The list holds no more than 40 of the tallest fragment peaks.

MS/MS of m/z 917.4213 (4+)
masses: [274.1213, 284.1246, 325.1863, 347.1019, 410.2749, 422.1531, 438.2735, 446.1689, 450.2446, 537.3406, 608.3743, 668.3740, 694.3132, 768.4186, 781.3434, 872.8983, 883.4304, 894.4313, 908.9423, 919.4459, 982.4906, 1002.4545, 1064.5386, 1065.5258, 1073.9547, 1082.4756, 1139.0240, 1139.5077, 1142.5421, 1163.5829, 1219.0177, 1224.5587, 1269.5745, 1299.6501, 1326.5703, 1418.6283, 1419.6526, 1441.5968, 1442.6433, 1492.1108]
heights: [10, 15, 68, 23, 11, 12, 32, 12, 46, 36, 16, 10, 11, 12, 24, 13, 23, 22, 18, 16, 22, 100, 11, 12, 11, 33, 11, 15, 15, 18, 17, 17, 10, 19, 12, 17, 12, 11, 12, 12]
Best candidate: TFPNLLVAC[+57.0215]DVC[+57.0215]LC[+57.0215]PYTSHGHC[+57.0215]GLLSEN[+0.9840]GAFR (probable, 90%)
Mods: carbamidomethylation on C9, carbamidomethylation on C12, carbamidomethylation on C14, carbamidomethylation on C22 and deamidation on N28
Elemental formula: C158H240N44O49S4
Monoisotopic mass: 3665.6524 Da
Bonds covered: 12 of 31
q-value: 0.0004
Source protein: Delta-aminolevulinic acid dehydratase (ALAD, P13716)
Protein positions: 111-142
Neutral mass: 3665.656 Da
Order taken from the database: T1-V7, A8-V11, P15-H19, G20-H21, G23-L24, E27-N28, G29-R32
Fragment assignments: 274.1213 [C[+57.0215]L internal] | 325.1863 [PNL internal] | 347.1019 [AC[+57.0215]D internal] | 446.1689 [VAC[+57.0215]D internal] | 450.2446 [y4] | 537.3406 [PNLLV internal] | 608.3743 [PNLLVA internal] | 668.3740 [b6-H2O] | 694.3132 [y6] | 768.4186 [b7-NH3] | 781.3434 [y7] | 894.4313 [y8] | 1002.4545 [y18++] | 1064.5386 [y10] | 1073.9547 [y19-NH3++] | 1082.4756 [y19++] | 1139.0240 [y20++] | 1219.0177 [y21++] | 1224.5587 [y11] | 1418.6283 [y13] | 1441.5968 [y25++]

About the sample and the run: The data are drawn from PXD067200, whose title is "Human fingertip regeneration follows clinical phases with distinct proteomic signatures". Origin (species): Homo sapiens. Human fingertip amputations were treated with a silicone finger cap with a reservoir from which wound fluid was collected at regular intervals during regeneration. Wound fluid proteomes were profiled by gel-based LC-MS/MS to characterize four clinically defined regeneration phases (coagulation, hypergranulation, proliferation, epithelialization). Each wound fluid sample was separated on a gel and cut into several regions that were measured separately. Wound fluid proteins separated by gel; gel regions excised, reduced, alkylated, in-gel trypsin digested; retention time peptide standards spiked; nano-LC with trap column, 90 min gradient; Q Exactive HF data-dependent acquisition, label-free. Recorded for this sample: material: wound fluid; clinical group: fingertip amputation wound; treatment: silicone finger cap. Peptides were generated by digestion with trypsin. Instrument used: Q Exactive HF.